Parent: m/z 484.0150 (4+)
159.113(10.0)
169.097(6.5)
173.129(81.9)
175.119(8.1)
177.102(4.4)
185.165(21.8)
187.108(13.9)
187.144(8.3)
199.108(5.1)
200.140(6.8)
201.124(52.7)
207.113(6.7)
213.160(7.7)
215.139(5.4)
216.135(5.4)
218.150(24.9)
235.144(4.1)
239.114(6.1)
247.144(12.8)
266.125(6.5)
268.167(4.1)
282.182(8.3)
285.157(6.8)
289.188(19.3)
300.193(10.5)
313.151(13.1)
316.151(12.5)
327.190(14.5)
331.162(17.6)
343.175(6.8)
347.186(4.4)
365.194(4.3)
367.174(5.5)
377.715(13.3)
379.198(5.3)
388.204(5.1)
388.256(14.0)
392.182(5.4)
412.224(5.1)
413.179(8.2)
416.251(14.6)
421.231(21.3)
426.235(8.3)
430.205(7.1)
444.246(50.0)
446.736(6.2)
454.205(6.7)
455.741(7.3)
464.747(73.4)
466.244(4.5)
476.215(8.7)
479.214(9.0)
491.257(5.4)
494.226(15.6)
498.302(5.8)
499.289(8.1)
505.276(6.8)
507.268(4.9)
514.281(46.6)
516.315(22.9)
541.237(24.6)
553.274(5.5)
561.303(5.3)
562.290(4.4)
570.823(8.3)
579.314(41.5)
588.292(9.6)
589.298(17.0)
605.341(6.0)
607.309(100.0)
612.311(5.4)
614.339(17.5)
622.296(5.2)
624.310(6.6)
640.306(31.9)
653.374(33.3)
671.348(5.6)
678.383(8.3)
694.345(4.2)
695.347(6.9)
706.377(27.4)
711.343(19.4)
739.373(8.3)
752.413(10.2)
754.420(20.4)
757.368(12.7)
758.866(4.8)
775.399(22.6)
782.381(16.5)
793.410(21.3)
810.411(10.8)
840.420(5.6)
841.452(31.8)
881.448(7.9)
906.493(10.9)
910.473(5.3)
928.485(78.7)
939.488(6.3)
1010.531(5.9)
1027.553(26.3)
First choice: KSDIYVSLVSSTHQVAAK
Certainty: near certain
Other possibilities: -
Formula: C85H141N23O28; Mass error: -0.4 ppm; Cleavages seen: 15 of 17; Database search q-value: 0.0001; Protein match: Rab GDP dissociation inhibitor (Gdi, Q24349); Measured neutral mass: 1932.031 Da; Residues the ladder does not order: K1-S2, A17-K18
Fragment assignments:
b5 607.309
y9 928.485
y9^2 464.747
y2-NH3 201.124
b4 444.246
y10^2 514.281
a5 579.314
y6 653.374
y8 841.452
b6 706.377
y10 1027.553
y2 218.150
y5 516.315
b7-H2O 775.399
internal LV-CO 185.165
y8^2 421.231
b7 793.410
y7 754.420
y3 289.188
b3 331.162
y12^2 614.339
b5-H2O 589.298
a4 416.251
y6^2 327.190
y4 388.256
internal VS 187.108
y7^2 377.715
b3-H2O 313.151
internal SDI 316.151
b8 906.493
internal VSL 300.193
internal VS-CO 159.113
internal SDIY 479.214
internal VSL-H2O 282.182
a6 678.383
y11^2 570.823
b4-H2O 426.235
internal SSTH 413.179
y5-NH3 499.289
internal LV 213.160
y9-H2O^2 455.741
y10-H2O^2 505.276
y2-H2O 200.140
internal STHQ 454.205
internal VS-H2O 169.097
internal HQ 266.125
internal TH 239.114
y10-NH3 1010.531
internal THQ 367.174
internal DIY 392.182
b2 216.135
y9-H2O 910.473
b7-H2O^2 388.204
y8-H2O^2 412.224
b2-NH3 199.108
internal THQV 466.244
internal HQV 365.194

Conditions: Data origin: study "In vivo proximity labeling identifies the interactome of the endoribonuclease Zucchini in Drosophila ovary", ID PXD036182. Taxon: Drosophila melanogaster. Sample details: material: ovary; genotype: transgenic Zucchini-TurboID; treatment: bait: Zucchini-TurboID; extract: streptavidin-enriched biotinylated peptides. Enzyme: trypsin. Acquisition details: instrument Orbitrap Eclipse, fragmentation HCD.